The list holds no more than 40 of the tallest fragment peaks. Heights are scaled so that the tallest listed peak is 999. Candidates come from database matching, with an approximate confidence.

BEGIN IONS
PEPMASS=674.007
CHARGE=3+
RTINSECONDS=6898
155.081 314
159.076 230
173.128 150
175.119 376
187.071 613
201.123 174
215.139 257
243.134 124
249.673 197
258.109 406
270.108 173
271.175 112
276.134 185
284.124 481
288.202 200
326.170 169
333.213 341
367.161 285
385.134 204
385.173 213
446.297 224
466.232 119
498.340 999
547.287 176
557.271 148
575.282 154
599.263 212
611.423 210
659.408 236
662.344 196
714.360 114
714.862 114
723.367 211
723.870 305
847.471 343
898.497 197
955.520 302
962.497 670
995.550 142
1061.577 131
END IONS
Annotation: 962.497 y9+ | 187.071 b2+ | 284.124 PGE internal | 258.109 b3+ | 847.471 y8+ | 333.213 y3+ | 155.081 PG internal | 723.870 y14++ isotope | 215.139 y4-NH3++ | 659.408 y6+ | 159.076 a2+ | 446.297 y4+ | 385.173 PGET internal | 599.263 PGETVD internal | 723.367 y14++ | 276.134 AFG internal | 547.287 a6+ | 201.123 TV internal | 575.282 b6+ | 173.128 TV-CO internal | 557.271 b6-H2O+ | 714.862 y14-NH3++ | 714.360 y14-H2O++
Likeliest peptide: GEAFGIPGETVDGMNVLSVK
Probability: 90%
Formula: C88H142N22O30S; Bond coverage: 8 of 19; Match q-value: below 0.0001; From protein: Pyruvate dehydrogenase E1 component subunit alpha (pdhA, Q5LR89); Species: Ruegeria pomeroyi; Precursor neutral mass: 2018.999 Da

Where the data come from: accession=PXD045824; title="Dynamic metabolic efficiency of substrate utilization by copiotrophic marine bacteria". Species in the dataset: Alteromonas macleodii and Ruegeria pomeroyi DSS-3. Conditions of this sample: strain: DSS-3; material: cells; medium: acetate. Cleaved with trypsin. Mass spectrometer used: Orbitrap Fusion.